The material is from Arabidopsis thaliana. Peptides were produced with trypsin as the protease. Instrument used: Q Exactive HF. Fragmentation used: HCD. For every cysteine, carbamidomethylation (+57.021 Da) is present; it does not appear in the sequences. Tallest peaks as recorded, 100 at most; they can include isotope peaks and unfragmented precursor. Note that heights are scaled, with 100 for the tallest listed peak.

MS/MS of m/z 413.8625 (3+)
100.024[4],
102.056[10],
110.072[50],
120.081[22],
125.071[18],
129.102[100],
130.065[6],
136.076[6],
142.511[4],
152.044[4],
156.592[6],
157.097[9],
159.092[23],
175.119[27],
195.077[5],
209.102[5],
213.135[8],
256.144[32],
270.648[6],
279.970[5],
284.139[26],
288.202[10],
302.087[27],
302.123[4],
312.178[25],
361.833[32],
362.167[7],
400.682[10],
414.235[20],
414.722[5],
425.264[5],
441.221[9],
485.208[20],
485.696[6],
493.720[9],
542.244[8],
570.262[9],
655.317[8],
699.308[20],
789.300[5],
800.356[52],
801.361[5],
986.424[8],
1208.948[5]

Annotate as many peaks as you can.
y1 175.12, y2 312.18, y2++ 156.59, y3 441.22, y4 570.26, y5 699.31, y6 800.36, y6++ 400.68, y7 986.42, y7++ 493.72, y8++ 542.24, y8+++ 361.83, b2 157.10, y7-NH3++ 485.21, a2 129.10, int PW-CO 256.14, int PW 284.14, imm E 102.06, imm H 110.07, imm W 159.09, y8+++ isotope 362.17, y6 isotope 801.36

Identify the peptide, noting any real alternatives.
GVPWTEEEHR
Assignment confidence: very strong
Other candidates: none in contention